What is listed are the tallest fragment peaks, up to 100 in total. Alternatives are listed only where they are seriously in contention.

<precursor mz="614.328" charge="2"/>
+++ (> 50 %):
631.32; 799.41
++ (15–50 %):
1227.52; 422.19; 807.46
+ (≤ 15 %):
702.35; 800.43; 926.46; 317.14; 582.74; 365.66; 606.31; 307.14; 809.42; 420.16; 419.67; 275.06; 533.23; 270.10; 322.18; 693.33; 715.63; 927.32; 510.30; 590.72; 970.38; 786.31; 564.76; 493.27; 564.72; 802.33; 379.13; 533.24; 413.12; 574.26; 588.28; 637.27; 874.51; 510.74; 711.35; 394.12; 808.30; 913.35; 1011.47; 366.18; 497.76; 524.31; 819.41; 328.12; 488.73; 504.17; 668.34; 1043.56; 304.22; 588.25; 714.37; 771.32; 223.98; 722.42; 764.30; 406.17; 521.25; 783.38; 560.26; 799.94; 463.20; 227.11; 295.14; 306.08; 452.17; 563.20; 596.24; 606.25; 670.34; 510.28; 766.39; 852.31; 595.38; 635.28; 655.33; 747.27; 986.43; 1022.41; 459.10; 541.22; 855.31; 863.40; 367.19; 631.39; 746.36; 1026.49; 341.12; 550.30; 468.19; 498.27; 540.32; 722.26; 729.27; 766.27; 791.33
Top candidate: SVNKPAPINC(cam)K (99%)
Modified residues: carbamidomethylation on C10
Matched intensity: 29%
Bonds covered: 5 of 10
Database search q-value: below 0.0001
Order not shown by the fragments: S1-K4, P7-I8, C10-K11
Matched peaks:
307.14,y2
493.27,PAPIN internal
631.32,y5
702.35,y6
799.41,y7
807.46,b8

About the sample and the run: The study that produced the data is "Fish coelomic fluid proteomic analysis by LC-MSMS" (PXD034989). Peptides were generated by digestion with trypsin. Source instrument: timsTOF Pro.